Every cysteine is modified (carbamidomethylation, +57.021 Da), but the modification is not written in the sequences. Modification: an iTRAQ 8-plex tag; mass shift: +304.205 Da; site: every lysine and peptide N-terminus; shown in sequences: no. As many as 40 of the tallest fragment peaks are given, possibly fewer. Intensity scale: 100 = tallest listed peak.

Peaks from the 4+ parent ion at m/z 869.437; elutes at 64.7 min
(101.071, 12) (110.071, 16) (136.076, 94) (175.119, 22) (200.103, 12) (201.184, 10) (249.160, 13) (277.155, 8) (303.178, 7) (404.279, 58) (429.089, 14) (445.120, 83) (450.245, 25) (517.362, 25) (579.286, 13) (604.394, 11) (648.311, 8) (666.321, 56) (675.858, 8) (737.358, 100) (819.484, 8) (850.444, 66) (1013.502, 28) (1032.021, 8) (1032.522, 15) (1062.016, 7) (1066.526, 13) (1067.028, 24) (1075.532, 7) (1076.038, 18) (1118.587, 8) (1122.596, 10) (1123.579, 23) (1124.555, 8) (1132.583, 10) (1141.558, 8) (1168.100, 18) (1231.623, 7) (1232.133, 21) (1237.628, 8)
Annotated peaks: {"175.12": "y1", "303.18": "y2", "450.25": "y3", "579.29": "y4", "666.32": "y5", "737.36": "y6", "850.44": "y7", "1013.50": "y8", "1141.56": "y9", "404.28": "b1", "517.36": "b2", "604.39": "b3", "819.48": "b5", "1122.60": "b8", "1032.02": "b17²⁺", "1075.53": "b18²⁺", "1231.62": "b21²⁺", "648.31": "y5-H2O", "1066.53": "b18-H2O²⁺", "1067.03": "b18-NH3²⁺", "200.10": "internal AQ", "249.16": "internal YL-CO", "277.16": "internal YL", "101.07": "Q immonium", "110.07": "H immonium", "136.08": "Y immonium", "1032.52": "b17²⁺ isotope", "1076.04": "b18²⁺ isotope", "1232.13": "b21²⁺ isotope"}
Possible peptides:
1. VLSTNTSDNIGGVHFTDSLAQYLASEFQR, probability 0.99
Modifications: only the fixed ones; Monoisotopic mass: 3473.7370 Da; Intensity explained: 78%; Bonds covered: 16 of 28; Protein match: Heat shock 70 kDa protein 14 (Hspa14, Q6AYB4); Neutral mass: 3473.719 Da; Residues the ladder does not order: T4-N5, T6-D8, N9-D17, L19-A20

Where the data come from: The sample was sourced from Rattus rattus. Conditions of this sample: material: INS-1E insulinoma cells; strain: INS-1E. Proteins were digested with trypsin. Data were collected with HCD fragmentation on LTQ Orbitrap Velos.